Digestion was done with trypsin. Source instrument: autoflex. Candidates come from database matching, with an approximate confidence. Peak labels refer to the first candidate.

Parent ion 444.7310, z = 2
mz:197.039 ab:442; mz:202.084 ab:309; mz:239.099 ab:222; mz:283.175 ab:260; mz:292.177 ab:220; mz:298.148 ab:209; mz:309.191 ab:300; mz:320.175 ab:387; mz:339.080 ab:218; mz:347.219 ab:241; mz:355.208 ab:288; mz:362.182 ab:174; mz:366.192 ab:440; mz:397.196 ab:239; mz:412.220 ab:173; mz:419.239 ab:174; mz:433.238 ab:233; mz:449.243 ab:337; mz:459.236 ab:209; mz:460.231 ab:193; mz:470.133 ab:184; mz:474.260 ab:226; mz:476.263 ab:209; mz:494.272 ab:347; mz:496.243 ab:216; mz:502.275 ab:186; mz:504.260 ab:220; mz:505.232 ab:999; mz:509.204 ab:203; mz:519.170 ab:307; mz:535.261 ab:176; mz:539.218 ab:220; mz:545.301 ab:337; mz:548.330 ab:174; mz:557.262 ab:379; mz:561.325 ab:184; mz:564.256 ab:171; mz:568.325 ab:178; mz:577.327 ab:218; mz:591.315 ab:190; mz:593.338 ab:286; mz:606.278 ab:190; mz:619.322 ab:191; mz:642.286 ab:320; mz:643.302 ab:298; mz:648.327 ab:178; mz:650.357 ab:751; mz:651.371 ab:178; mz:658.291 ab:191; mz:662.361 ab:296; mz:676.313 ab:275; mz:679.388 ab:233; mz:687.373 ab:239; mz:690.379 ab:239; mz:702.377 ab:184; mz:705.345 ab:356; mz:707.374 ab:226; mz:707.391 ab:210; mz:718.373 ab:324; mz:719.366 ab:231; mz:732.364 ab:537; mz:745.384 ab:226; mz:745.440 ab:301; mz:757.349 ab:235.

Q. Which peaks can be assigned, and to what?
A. y_2 +GY = 239.10; y_5 +TVG = 496.24; y_7 +VH = 732.36; b_5 = 494.27; b_6 +V = 593.34; b_7 +G = 650.36; b_8 +G = 707.39; b_5-H2O = 476.26; a_8 = 679.39

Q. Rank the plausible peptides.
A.
  GVVHTVGGY	98%

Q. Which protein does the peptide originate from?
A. Acetyl-coenzyme A synthetase, cytoplasmic (ACSS2, Q9NR19), residues 325 to 333.

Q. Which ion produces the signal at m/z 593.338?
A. Peak m/z 593.338 -> b_6: the first 6 residues (GVVHTV), charge 1+.

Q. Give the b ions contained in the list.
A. b5, b6, b7 and b8.

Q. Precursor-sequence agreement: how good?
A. With a calculated m/z of 444.7323, the error comes to -3.0 ppm.